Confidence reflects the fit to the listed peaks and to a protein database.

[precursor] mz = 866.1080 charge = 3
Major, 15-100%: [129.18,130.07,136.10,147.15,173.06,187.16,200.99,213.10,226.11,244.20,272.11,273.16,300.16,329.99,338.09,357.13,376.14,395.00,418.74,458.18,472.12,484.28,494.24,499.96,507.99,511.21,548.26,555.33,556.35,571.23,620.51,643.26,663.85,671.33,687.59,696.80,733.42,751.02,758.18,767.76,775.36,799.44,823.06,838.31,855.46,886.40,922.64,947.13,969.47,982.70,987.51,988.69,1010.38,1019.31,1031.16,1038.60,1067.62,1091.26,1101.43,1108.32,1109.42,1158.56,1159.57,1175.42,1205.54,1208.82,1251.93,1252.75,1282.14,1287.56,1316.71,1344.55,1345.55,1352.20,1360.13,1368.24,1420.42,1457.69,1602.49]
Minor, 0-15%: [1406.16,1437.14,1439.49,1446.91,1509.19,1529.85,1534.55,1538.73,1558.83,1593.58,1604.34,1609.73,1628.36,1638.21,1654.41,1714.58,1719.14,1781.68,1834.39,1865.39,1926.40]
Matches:
1) SLKEPPLADSTLGEGNTSEVVAEPR | 99%
Mods: none | Formula: C110H182N30O42 | Monoisotopic mass: 2595.3028 Da | Backbone bonds with an ion: 16 of 24 | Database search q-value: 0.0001 | Source protein: Splicing factor, arginine/serine-rich 19 isoform X1 (scaf1.L, A0A1L8FND4) | Precursor neutral mass: 2595.302 Da
Matched peaks: {"a2": 173.06, "b2": 200.99, "y2": 272.11, "b8++": 418.74, "b4": 458.18, "y4": 472.12, "y9++": 494.24, "b5": 555.33, "y5": 571.23, "y7": 799.44, "y8": 886.40, "y9": 987.51, "y9 M+1": 988.69, "b10": 1038.60, "y10": 1101.43, "y11": 1158.56, "y11 M+1": 1159.57, "b12": 1252.75, "y12": 1287.56, "y13": 1344.55, "y13 M+1": 1345.55, "y14": 1457.69, "y15": 1558.83, "b16": 1609.73}

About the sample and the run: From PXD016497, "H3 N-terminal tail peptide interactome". Taxon: Xenopus laevis. Sample conditions: material: egg extract; extract: biotinylated H3.3 N-terminal tail peptide pull-down, streptavidin beads. Digestion: trypsin. For these measurements the instrument was Orbitrap Fusion and fragmentation was done by HCD. Fragments were measured at unit resolution, so match them within 0.5 m/z.